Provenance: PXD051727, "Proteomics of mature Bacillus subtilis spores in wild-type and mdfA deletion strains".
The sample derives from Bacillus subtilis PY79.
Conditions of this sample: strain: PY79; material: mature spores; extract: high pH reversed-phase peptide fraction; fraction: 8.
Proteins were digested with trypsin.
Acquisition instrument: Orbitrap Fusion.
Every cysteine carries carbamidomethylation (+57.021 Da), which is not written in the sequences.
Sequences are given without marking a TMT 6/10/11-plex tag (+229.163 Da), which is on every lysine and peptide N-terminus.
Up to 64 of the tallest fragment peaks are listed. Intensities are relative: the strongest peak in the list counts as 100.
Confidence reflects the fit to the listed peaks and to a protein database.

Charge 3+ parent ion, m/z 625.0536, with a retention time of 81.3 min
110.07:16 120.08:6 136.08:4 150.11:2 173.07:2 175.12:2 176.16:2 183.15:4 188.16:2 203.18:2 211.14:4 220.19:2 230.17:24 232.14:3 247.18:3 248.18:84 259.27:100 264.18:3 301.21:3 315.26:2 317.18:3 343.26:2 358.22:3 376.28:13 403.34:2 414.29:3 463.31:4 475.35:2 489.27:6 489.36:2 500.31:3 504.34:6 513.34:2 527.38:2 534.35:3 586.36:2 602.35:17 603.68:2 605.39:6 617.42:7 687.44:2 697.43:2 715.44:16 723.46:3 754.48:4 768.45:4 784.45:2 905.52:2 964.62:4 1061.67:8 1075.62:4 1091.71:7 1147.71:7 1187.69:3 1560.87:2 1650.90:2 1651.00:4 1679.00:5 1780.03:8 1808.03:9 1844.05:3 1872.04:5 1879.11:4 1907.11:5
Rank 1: GW(ox)LIPPPLHLQK
Confidence: 0.75
Also possible: none of these, 0.25
Assigned peaks: 376.28 y(1) | 504.34 y(2) | 617.42 y(3) | 754.48 y(4) | 964.62 y(6) | 1061.67 y(7) | 489.27 b(2) | 602.35 b(3) | 715.44 b(4) | 697.43 b(4)-H2O | 687.44 a(4) | 110.07 H immonium | 230.17 tag ion